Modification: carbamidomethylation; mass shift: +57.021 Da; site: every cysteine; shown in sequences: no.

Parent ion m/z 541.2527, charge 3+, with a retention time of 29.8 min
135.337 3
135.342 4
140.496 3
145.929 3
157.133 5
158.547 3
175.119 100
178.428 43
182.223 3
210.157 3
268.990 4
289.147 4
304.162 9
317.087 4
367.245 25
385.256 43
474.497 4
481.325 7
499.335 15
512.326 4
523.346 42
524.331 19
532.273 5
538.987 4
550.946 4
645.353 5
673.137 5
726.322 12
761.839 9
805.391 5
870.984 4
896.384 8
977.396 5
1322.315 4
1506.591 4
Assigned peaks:
175.12 → y1
304.16 → y2
532.27 → y4
645.35 → y5
726.32 → y11++
761.84 → y12++
805.39 → y6
977.40 → b8
Candidate: VATRDNCCILDER, confident
Modified residues: only the fixed ones
Formula: C63H108N22O24S2
Backbone bonds with an ion: 7 of 12
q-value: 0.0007
Observed mass: 1620.736 Da
Peptide ends: one end was not made by the enzyme
Order not fixed by the main ion series: T3-C7, L10-D11

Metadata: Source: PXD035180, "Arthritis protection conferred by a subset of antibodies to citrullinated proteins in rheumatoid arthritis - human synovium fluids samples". The sample is from Homo sapiens. Experimental condition: material: synovial fluid, immunoprecipitated; clinical group: rheumatoid arthritis. The sample was digested using trypsin. The fragmentation method was HCD, and the measurements were made on Orbitrap Fusion Lumos.